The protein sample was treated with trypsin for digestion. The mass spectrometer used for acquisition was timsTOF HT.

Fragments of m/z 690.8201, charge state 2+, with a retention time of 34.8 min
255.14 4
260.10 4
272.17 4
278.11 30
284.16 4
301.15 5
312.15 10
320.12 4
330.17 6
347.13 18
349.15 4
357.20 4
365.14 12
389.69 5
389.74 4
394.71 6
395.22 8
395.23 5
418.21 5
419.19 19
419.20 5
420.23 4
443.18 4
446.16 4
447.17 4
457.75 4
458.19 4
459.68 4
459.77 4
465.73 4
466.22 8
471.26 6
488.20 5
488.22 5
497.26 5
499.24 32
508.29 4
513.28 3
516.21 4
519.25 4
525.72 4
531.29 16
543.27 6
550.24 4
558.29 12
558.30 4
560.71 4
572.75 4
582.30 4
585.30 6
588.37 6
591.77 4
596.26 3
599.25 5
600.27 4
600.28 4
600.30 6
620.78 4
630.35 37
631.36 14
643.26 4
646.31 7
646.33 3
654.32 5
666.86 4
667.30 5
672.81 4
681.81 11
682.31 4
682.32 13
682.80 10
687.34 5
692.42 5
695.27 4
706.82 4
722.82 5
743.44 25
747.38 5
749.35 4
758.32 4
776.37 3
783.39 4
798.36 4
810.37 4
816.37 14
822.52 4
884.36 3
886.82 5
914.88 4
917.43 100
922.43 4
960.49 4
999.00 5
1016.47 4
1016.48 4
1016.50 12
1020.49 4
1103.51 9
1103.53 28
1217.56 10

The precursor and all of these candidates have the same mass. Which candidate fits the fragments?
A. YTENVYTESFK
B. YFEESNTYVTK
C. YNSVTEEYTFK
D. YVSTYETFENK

The peptide is YNSVTEEYTFK (C).

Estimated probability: 0.99
Explained peaks:
y3	395.23
y4	558.29
y5	687.34
y6	816.37
y7	917.43
y8	1016.50
y9	1103.53
y10	1217.56
b2	278.11
b3	365.14
y6-H2O	798.36
y10-H2O^2+	600.28
b2-H2O	260.10
b3-H2O	347.13
precursor-H2O^2+	681.81
precursor-NH3^2+	682.31
int(VTE-H2O)	312.15
int(VTE)	330.17
precursor-H2O^2+ isotope	682.32